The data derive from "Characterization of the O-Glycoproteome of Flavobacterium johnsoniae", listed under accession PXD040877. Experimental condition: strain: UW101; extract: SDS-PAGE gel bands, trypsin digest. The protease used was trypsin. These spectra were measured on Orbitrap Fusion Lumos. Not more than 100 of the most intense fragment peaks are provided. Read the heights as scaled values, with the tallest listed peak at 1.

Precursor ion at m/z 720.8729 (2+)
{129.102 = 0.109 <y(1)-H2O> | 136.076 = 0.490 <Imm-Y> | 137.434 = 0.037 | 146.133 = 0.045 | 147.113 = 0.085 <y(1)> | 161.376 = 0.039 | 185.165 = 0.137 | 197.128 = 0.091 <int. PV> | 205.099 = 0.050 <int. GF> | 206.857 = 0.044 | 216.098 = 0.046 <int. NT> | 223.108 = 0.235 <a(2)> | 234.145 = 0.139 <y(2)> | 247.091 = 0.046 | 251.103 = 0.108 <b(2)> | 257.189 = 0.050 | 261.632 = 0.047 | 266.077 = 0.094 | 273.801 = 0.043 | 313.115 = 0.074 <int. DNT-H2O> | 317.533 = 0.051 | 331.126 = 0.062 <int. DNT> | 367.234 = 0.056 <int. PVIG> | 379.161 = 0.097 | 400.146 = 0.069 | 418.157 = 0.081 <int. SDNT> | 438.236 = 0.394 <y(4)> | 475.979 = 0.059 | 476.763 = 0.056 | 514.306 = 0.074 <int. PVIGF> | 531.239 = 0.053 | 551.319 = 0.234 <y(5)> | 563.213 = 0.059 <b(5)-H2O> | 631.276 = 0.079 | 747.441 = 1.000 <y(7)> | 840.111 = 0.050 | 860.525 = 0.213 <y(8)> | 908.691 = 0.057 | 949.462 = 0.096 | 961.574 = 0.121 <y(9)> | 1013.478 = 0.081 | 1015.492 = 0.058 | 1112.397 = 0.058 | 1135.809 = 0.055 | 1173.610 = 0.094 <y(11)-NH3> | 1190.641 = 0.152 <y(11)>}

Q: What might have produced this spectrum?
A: YSDNTLPVIGFSK
Probability correct: 99%

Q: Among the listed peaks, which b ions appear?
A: b2.

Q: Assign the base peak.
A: m/z: 747.441 | Ion: y(7) | Description: the last 7 residues (PVIGFSK), charge 1+